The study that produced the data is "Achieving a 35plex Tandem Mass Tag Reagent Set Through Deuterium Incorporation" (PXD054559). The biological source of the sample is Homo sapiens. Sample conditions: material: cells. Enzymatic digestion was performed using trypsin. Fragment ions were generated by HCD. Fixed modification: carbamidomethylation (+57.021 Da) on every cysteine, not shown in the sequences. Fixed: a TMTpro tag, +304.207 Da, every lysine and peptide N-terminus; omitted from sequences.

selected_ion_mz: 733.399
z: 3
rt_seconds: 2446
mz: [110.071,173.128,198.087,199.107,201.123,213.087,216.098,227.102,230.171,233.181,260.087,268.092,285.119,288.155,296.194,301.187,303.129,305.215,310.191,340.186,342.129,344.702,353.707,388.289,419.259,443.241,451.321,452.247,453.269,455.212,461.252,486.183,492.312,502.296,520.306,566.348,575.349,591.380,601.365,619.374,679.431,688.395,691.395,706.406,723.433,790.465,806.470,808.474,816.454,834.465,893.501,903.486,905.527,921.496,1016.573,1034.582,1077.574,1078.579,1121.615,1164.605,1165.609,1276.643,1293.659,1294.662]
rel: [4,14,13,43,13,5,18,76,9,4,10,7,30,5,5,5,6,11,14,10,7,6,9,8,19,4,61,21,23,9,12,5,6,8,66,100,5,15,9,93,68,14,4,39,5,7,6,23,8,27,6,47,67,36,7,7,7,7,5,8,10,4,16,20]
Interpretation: NTVSQSISGDPEIDK, high, 99%
Chemical formula: C81[13C]14H158N20[15N]4O34
Calculated monoisotopic mass: 2197.1723 Da
Intensity explained: 90%
Bond coverage: 13 of 14
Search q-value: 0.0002
Neutral mass: 2197.175 Da
Residues whose order the peaks leave open: G9-D10
Annotated peaks:
173.128  int TV-CO
198.087  int SQ-H2O
199.107  int PE-CO
201.123  int TV
213.087  int DP
216.098  int SQ
227.102  int PE
260.087  int SGD
285.119  int SQS-H2O
288.155  int TVS
303.129  int SQS
305.215  whole tag
340.186  int PEI
342.129  int DPE
419.259  b1
451.321  y1
453.269  y5++
455.212  int DPEI
492.312  a2
502.296  b2-H2O
520.306  b2
566.348  y2
591.380  a3
601.365  b3-H2O
619.374  b3
679.431  y3
688.395  b4-H2O
706.406  b4
790.465  y4-H2O
806.470  a5
808.474  y4
816.454  b5-H2O
834.465  b5
893.501  a6
903.486  b6-H2O
905.527  y5
921.496  b6
1016.573  b7-H2O
1034.582  b7
1077.574  y7
1078.579  y7 M+1
1121.615  b8
1164.605  y8
1165.609  y8 M+1
1276.643  b10-NH3
1293.659  b10
1294.662  b10 M+1